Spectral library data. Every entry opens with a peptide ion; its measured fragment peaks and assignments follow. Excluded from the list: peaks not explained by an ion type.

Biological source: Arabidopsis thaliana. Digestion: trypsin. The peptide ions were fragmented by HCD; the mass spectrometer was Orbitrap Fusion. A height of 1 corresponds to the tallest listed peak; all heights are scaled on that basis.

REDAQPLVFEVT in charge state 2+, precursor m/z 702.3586
```
909.475|1.00 [b8]
600.272|0.68 [b5]
810.408|0.65 [b7]
1185.585|0.59 [b10]
277.118|0.41 [int(FE)]
349.166|0.39 [b6 2+]
405.709|0.34 [b7 2+]
881.480|0.33 [a8]
120.080|0.30 [F immonium]
455.243|0.30 [b8 2+]
211.144|0.29 [int(PL)]
1056.542|0.25 [b9]
183.149|0.23 [int(PL-CO)]
310.212|0.16 [int(PLV)]
219.133|0.15 [y2]
1157.589|0.14 [a10]
782.415|0.13 [a7]
376.186|0.12 [int(VFE)]
249.123|0.12 [int(FE-CO)]
1028.548|0.12 [a9]
201.123|0.10 [y2-H2O]
```
Probability: 0.99

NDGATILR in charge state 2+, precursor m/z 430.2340
```
630.393|1.00 [y6]
502.335|0.81 [y4]
175.119|0.48 [y1]
230.077|0.40 [b2]
88.039|0.38 [D immonium]
87.055|0.37 [a1]
401.290|0.35 [y3]
288.203|0.30 [y2]
202.082|0.28 [a2]
573.372|0.20 [y5]
745.423|0.17 [y7]
287.099|0.12 [b3]
86.096|0.12 [L/I immonium]
```
Probability: 0.99

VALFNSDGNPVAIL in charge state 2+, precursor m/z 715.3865
```
918.430|1.00 [b9]
901.404|0.37 [b9-NH3]
245.185|0.27 [y2]
169.133|0.22 [int(PV-CO)]
157.133|0.18 [int(AL-CO)]
284.197|0.13 [b3]
185.127|0.13 [int(AL)]
268.165|0.12 [int(PVA)]
900.419|0.11 [b9-H2O]
120.080|0.11 [F immonium]
171.112|0.10 [b2]
1185.587|0.09 [b12]
197.128|0.08 [int(PV)]
203.066|0.06 [int(SD)]
890.434|0.05 [a9]
1114.552|0.05 [b11]
132.101|0.04 [y1]
747.360|0.04 [b7]
262.119|0.04 [int(FN)]
```
Probability: 0.99